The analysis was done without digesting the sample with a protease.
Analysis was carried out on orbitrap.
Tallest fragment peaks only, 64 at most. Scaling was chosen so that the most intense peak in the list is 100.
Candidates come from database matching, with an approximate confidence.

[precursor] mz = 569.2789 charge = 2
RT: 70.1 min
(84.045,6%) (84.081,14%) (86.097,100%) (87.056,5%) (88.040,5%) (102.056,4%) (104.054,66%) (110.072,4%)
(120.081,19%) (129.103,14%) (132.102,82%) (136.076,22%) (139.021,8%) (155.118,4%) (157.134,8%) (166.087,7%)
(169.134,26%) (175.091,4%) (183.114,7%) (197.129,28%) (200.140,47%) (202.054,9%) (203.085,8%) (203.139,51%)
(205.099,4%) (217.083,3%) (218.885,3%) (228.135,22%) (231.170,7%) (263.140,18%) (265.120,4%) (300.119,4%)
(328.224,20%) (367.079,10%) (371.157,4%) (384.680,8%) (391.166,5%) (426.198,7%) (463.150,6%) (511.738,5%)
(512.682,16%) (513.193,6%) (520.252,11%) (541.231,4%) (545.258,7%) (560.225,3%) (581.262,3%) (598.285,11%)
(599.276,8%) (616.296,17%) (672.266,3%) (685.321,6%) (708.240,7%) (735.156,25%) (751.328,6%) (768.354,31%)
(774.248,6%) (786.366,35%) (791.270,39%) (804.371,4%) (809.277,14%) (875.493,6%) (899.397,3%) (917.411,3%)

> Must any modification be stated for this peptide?
No, none.

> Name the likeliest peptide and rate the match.
NLSETASTMAL - confident

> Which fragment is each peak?
y1 at 132.102, y2 at 203.139, b2 at 228.135, b5 at 545.258, b6 at 616.296, b8 at 804.371, b4-H2O at 426.198, b6-H2O at 598.285, b7-H2O at 685.321, b8-H2O at 786.366, b9-H2O at 917.411, a1 at 87.056, a2 at 200.140, internal-MA-CO at 175.091, internal-MA at 203.085, internal-SE at 217.083, internal-ASTM at 391.166, imm(E-H2O) at 84.045, imm(L/I) at 86.097, imm(E) at 102.056, imm(M) at 104.054